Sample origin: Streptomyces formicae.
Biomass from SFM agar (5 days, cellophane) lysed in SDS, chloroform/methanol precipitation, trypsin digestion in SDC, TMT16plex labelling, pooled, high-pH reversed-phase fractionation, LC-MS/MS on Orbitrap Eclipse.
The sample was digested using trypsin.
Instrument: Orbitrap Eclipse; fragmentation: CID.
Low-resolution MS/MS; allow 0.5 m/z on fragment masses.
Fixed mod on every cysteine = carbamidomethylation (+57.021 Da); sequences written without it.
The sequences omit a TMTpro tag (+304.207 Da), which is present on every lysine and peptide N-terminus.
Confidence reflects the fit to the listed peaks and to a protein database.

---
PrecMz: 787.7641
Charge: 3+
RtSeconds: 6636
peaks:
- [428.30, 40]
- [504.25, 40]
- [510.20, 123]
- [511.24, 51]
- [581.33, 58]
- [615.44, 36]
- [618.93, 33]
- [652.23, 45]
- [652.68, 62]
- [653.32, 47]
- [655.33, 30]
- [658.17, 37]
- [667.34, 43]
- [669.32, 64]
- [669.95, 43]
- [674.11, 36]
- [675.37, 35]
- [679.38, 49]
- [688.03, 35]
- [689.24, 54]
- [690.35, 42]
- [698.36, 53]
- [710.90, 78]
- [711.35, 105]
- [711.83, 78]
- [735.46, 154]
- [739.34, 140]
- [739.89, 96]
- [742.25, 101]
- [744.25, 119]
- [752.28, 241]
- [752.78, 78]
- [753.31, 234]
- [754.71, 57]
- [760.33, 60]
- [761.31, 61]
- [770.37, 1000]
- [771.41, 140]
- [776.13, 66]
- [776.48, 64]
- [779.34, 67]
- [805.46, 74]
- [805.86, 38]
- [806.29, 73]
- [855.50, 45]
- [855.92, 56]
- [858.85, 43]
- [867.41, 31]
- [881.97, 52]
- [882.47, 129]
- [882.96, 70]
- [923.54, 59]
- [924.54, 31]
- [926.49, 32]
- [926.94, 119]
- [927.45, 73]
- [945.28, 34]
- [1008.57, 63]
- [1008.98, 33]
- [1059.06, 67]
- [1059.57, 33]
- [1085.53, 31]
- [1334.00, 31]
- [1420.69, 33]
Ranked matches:
  FAVSWVELTTGITAAYTAR, fairly confident
Mods: only the fixed ones; Monoisotopic mass: 2360.2701 Da; Precursor error: +0.2 ppm; Matched intensity: 20%; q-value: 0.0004; Source protein: Siderophore biosynthesis non-ribosomal peptide synthetase modules, Bacillibactin synthetase component F (KY5_0303c, A0A291Q0R2); Location: 253-271; Species: Streptomyces formicae
Peak annotations:
510.20,y4
511.24,y4 M+1
581.33,y5
652.23,y6
711.35,b10-H2O++ or b10-NH3++
735.46,y7-H2O
739.34,b11-H2O++
855.50,b13++
882.47,b14-H2O++ or b14-NH3++
923.54,y9
924.54,y9 M+1
926.94,b15++